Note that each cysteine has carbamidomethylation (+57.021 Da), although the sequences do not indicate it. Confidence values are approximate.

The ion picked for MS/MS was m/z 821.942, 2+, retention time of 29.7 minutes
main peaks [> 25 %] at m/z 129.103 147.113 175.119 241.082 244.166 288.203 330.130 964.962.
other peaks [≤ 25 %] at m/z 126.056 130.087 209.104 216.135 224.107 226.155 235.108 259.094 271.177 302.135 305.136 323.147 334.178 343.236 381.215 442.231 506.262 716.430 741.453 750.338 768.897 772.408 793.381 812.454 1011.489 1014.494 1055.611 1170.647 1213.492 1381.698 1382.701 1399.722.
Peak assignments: y1 +K at 147.113; y2 +P at 244.166; y3 +V at 343.236; y7 at 741.453; y10 +GEK at 1055.611; y11 +D at 1170.647; y15++ at 772.408; b14 at 1399.722; y1-NH3 at 130.087; y2-H2O at 226.155; b14-H2O at 1381.698; b14-NH3 at 1382.701; a2 at 129.103; int EKPS at 442.231
Proposed peptide: VGTNTDGEKPSLTVPK (90%)
Mods: none
Molecular formula: C70H119N19O26
Theoretical neutral mass: 1641.8574 Da
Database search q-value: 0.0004
Order not fixed by the main ion series: G2-T5, G7-K9, P10-T13

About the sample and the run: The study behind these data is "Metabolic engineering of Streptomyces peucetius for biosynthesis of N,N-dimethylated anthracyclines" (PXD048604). The sample material stems from Streptomyces peucetius subsp. caesius. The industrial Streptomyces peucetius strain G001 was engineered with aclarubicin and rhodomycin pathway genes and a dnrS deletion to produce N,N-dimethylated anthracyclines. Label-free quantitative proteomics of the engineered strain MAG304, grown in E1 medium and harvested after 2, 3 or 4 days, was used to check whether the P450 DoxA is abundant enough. Proteins were cut into peptides with trypsin. Peptides were fragmented with HCD and the spectra were recorded on Q Exactive HF.